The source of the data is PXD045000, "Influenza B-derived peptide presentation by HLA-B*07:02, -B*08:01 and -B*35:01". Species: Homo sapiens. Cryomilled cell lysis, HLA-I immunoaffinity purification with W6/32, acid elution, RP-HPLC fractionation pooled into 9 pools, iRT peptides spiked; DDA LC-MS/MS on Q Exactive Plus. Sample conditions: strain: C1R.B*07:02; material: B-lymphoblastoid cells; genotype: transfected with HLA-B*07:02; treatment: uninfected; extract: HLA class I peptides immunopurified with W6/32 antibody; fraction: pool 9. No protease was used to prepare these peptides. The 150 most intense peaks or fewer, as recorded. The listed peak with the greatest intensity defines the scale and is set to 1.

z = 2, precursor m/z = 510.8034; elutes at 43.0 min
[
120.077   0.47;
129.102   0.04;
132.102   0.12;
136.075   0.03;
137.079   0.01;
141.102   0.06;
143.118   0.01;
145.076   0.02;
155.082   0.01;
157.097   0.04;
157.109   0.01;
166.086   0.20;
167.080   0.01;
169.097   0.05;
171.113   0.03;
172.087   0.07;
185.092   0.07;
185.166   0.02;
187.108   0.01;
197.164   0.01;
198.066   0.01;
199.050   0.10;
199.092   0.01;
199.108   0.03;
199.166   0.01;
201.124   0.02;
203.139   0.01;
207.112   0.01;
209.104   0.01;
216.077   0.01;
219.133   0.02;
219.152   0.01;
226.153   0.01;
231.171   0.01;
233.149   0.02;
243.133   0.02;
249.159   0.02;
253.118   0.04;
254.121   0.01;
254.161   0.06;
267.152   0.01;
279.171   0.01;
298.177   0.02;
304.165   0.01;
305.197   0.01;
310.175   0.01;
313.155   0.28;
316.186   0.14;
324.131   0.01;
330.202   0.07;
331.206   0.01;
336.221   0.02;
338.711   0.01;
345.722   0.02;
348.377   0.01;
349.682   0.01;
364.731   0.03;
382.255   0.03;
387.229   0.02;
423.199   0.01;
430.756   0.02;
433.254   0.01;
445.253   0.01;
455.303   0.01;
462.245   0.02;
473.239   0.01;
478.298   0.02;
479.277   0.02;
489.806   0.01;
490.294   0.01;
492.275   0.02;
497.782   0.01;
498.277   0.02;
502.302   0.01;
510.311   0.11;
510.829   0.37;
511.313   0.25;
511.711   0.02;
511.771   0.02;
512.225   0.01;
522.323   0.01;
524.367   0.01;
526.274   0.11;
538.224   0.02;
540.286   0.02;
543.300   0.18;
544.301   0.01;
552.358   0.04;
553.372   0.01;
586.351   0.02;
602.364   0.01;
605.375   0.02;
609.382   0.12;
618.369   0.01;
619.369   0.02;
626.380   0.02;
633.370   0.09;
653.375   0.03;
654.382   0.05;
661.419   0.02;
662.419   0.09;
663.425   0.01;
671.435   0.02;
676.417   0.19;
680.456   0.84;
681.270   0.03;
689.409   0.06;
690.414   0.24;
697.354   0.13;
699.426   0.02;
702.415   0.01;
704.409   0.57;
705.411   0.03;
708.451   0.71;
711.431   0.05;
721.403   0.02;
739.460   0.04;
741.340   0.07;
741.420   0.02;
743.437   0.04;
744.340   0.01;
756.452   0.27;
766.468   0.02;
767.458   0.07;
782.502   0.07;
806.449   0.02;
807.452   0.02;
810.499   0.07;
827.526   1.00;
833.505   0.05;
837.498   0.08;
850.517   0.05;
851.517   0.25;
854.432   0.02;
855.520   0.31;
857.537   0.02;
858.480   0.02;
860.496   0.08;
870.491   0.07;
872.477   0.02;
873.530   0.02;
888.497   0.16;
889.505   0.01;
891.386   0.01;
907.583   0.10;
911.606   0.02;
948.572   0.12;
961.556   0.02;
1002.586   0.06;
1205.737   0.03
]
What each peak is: 166.086 -> y1 | 313.155 -> y2 | 254.161 -> b2 | 382.255 -> b3 | 552.358 -> b5 | 609.382 -> b6 | 305.197 -> b6^2+ | 708.451 -> b7 | 855.520 -> b8 | 345.722 -> b7-H2O^2+ | 524.367 -> a5 | 680.456 -> a7 | 827.526 -> a8 | 304.165 -> internal GVF
Assignment: RPKGLGVFF, 99%
Modified residues: none
Chemical formula: C50H77N13O10
Mass error: +0.6 ppm
Share of listed intensity explained: 35%
Backbone bonds with an ion: 6 of 8
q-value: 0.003
Species: Homo sapiens
Stretches of unproven order: R1-P2, G4-L5